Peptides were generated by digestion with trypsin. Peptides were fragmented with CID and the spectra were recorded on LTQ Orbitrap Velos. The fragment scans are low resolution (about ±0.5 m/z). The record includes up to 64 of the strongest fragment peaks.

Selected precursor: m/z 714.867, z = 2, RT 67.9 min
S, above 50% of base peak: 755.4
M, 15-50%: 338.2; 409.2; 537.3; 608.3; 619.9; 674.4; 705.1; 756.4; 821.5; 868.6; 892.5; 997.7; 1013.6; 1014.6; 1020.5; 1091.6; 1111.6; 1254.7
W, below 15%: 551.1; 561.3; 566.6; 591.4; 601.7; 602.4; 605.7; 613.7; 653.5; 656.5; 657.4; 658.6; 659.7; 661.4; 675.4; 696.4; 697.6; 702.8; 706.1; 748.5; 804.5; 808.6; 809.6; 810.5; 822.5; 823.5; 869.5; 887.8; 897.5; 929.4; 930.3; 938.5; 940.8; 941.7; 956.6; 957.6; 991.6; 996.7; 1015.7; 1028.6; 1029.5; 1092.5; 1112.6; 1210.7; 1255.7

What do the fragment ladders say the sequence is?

The precursor at m/z 714.867 with charge 2+ has a neutral mass of 1427.719 Da.

In the y series, reading runs from the C-terminus and begins at water plus a proton (19.018):
y2 338.2: +319.2 = a gap that fits R + Y (order open)
y3 409.2: +71.0 = A
y4 537.3: +128.1 = K/Q
y5 608.3: +71.0 = A
y6 755.4: +147.1 = F
y7 868.6: +113.2 = L/I
y8 996.7: +128.1 = K/Q
y9 1111.6: +114.9 = D
y10 1210.7: +99.1 = V
The last y ion falls 218.0 short of MH+, which corresponds to a gap that fits A + F, or A + M(+15.99), or C + D, or M + S (order open)

Series: b; read from: N-terminus; start: a proton (1.007):
b ion 561.3: +560.3 = residues left unassigned
b ion 674.4: +113.1 = L/I
b ion 821.5: +147.1 = F
b ion 892.5: +71.0 = A
b ion 1020.5: +128.0 = K/Q
b ion 1091.6: +71.1 = A
b ion 1254.7: +163.1 = Y
Subtract the last b ion from the whole peptide (MH+, less water): 156.0 = R

Partial sequence: {218.0}VD(K/Q)LFA(K/Q)AYR. L = Leu or Ile.

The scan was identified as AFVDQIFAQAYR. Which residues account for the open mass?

The gap of 218.0 is AF, calculated 218.106.
Calculated mass 1427.720 Da; observed 1427.719 Da.

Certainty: 99%
Peak labels: y6 755.4 | b6 674.4 | y5 608.3 | b10 1091.6 | y7 868.6 | b8 892.5 | y4 537.3 | y9 1111.6 | b9 1020.5 | b7 821.5 | y3 409.2 | b11 1254.7 | y6 M+1 756.4 | y2 338.2 | y10^2+ 605.7 | b6-NH3 657.4 | y8 996.7 | y9 M+1 1112.6 | b7 M+1 822.5 | b5 561.3 | y10 1210.7 | b6-H2O 656.5 | b10 M+1 1092.5 | y7 M+1 869.5 | b11 M+1 1255.7 | b6 M+1 675.4 | b7-NH3 804.5